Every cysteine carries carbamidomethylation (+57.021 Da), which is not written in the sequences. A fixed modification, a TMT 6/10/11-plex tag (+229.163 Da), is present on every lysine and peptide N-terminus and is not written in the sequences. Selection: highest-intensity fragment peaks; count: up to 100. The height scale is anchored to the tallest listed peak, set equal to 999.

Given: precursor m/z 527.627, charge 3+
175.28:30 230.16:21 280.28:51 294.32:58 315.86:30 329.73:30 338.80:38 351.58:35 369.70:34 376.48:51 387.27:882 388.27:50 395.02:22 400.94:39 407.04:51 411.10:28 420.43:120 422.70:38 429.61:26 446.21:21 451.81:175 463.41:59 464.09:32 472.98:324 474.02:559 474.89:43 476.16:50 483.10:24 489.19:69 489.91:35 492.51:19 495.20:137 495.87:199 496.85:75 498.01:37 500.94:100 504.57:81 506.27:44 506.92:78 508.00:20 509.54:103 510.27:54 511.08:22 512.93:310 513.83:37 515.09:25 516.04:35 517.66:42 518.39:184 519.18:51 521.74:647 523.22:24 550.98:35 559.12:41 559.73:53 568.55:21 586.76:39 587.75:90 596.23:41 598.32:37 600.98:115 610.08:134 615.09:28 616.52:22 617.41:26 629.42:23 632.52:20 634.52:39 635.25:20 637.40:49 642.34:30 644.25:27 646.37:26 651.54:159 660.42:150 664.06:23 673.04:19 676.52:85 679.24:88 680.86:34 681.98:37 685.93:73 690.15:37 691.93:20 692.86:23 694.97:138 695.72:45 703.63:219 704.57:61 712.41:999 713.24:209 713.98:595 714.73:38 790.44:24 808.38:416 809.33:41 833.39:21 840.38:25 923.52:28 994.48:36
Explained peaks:
679.24	y6+
808.38	y7+
923.52	y8+
994.48	y9+
387.27	b3++
451.81	b4++
610.08	b7++
660.42	b8++
600.98	b7-H2O++
651.54	b8-H2O++
694.97	b9-H2O++
521.74	prec-H2O+++
809.33	y7+ 13C
Peptide: KADETNTTSR - almost certain, 99%
PTMs: only the fixed ones
Chemical formula: C59[13C]8H115N17[15N]2O24
Backbone bonds with an ion: 6 of 9
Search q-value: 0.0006
Neutral mass: 1579.859 Da
Order not fixed by the main ion series: T5-T7, S9-R10

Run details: Species: Homo sapiens. Sample conditions: fraction: 18. The protease here was trypsin. Peptides were fragmented with CID and the spectra were recorded on Orbitrap Fusion Lumos. The fragment scans are low resolution (about ±0.5 m/z).